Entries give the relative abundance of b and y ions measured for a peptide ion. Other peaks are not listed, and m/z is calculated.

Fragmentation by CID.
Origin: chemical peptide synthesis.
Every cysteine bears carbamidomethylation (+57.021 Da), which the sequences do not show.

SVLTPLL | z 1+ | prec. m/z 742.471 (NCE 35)
245.19   2 (y2)
342.24   100 (y3)
401.24   13 (b4)
443.29   16 (y4)
498.29   2 (b5)
556.37   12 (y5)
611.38   24 (b6)

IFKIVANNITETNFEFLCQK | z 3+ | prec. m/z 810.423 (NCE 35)
261.16   7 (b2)
274.65   2 (y4^2)
275.17   6 (y2)
301.21   2 (b5^2)
348.18   2 (y5^2)
389.25   6 (b3)
393.75   2 (b7^2)
412.70   3 (y6^2)
435.20   80 (y3)
450.77   4 (b8^2)
486.24   6 (y7^2)
502.34   10 (b4)
507.31   14 (b9^2)
543.26   5 (y8^2)
548.29   49 (y4)
557.83   9 (b10^2)
593.78   9 (y9^2)
601.41   23 (b5)
622.36   15 (b11^2)
658.30   10 (y10^2)
672.44   27 (b6)
695.35   77 (y5)
708.83   26 (y11^2)
729.90   40 (b13^2)
765.37   12 (y12^2)
786.49   18 (b7)
803.44   6 (b14^2)
822.39   4 (y13^2)
824.40   70 (y6)
867.96   45 (b15^2)
879.41   5 (y14^2)
900.53   22 (b8)
914.93   22 (y15^2)
941.49   51 (b16^2)
964.46   7 (y16^2)
971.47   61 (y7)
998.03   100 (b17^2)
1013.61   29 (b9)
1021.01   18 (y17^2)
1078.05   24 (b18^2)
1085.05   23 (y18^2)
1085.51   51 (y8)
1114.66   16 (b10)
1142.08   20 (b19^2)
1158.59   3 (y19^2)
1186.56   20 (y9)
1243.70   14 (b11)
1315.60   10 (y10)
1344.75   6 (b12)
1416.65   24 (y11)
1458.80   4 (b13)
1605.86   1 (b14)

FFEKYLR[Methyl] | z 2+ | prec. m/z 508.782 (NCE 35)
189.13   6 (y1)
276.64   3 (b4^2)
295.14   33 (b2)
297.19   2 (y4^2)
302.22   12 (y2)
361.71   9 (y5^2)
424.19   13 (b3)
435.25   55 (y6^2)
465.28   59 (y3)
552.28   3 (b4)
593.38   54 (y4)
715.34   4 (b5)
722.42   100 (y5)
828.43   6 (b6)
869.49   6 (y6)

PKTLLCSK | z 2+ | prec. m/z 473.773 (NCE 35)
147.11   2 (y1)
226.15   36 (b2)
234.14   3 (y2)
310.68   2 (y5^2)
327.20   6 (b3)
357.20   3 (b6^2)
361.20   1 (y6^2)
394.18   12 (y3)
400.72   2 (b7^2)
425.25   19 (y7^2)
440.29   5 (b4)
507.26   14 (y4)
553.37   6 (b5)
620.34   23 (y5)
713.40   4 (b6)
721.39   100 (y6)
800.43   4 (b7)
849.49   8 (y7)

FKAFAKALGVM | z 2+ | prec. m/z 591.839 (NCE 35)
249.13   6 (y2)
276.17   33 (b2)
306.15   4 (y3)
309.69   2 (y6^2)
347.21   11 (b3)
382.73   4 (b7^2)
419.23   10 (y4)
439.27   4 (b8^2)
454.26   7 (y9^2)
467.78   5 (b9^2)
490.27   10 (y5)
494.28   12 (b4)
517.31   100 (b10^2)
518.30   45 (y10^2)
565.31   19 (b5)
618.36   10 (y6)
689.40   19 (y7)
693.41   7 (b6)
764.45   8 (b7)
836.47   35 (y8)
877.53   17 (b8)
907.51   93 (y9)
934.55   7 (b9)
1033.62   16 (b10)
1035.60   13 (y10)